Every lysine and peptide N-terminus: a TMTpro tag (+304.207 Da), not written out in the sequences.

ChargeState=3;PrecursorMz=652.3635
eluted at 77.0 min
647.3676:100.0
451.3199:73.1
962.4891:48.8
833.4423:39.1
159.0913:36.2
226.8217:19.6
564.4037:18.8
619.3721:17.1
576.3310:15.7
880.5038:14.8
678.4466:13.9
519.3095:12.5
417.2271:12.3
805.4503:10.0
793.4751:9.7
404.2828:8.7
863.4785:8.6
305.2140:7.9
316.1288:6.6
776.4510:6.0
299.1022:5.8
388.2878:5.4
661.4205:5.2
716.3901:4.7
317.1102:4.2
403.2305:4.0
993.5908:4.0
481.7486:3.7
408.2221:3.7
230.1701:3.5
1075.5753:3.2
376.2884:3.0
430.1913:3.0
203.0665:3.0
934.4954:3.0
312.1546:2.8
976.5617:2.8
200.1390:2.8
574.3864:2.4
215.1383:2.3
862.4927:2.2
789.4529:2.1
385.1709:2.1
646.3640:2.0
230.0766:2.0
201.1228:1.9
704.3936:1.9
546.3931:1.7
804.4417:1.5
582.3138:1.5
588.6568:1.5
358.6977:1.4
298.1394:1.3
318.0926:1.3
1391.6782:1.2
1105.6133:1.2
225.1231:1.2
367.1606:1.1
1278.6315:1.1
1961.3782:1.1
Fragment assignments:
| m/z | ion |
|---|---|
| 451.3199 | y1 |
| 564.4037 | y2 |
| 678.4466 | y3 |
| 793.4751 | y4 |
| 880.5038 | y5 |
| 993.5908 | y6 |
| 404.2828 | b1 |
| 519.3095 | b2 |
| 576.3310 | b3 |
| 647.3676 | b4 |
| 833.4423 | b5 |
| 962.4891 | b6 |
| 1075.5753 | b7 |
| 1391.6782 | b10 |
| 546.3931 | y2-H2O |
| 661.4205 | y3-NH3 |
| 776.4510 | y4-NH3 |
| 862.4927 | y5-H2O |
| 863.4785 | y5-NH3 |
| 976.5617 | y6-NH3 |
| 1105.6133 | y7-NH3 |
| 376.2884 | a1 |
| 619.3721 | a4 |
| 805.4503 | a5 |
| 934.4954 | a6 |
| 646.3640 | precursor-H2O^3 |
| 201.1228 | int. LS |
| 203.0665 | int. SD |
| 230.0766 | int. DN |
| 316.1288 | int. WE |
| 317.1102 | int. SDN |
| 430.1913 | int. LSDN |
| 159.0913 | Imm-W |
| 305.2140 | whole tag |
Proposed sequence: VDGAWELSDNLK (99%)
PTMs: only the fixed ones; Error: +1.5 ppm; Bonds covered: 11 of 11; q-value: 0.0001; Order taken from the database: none

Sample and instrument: Cleavage enzyme: trypsin. MS used: Orbitrap Fusion Lumos.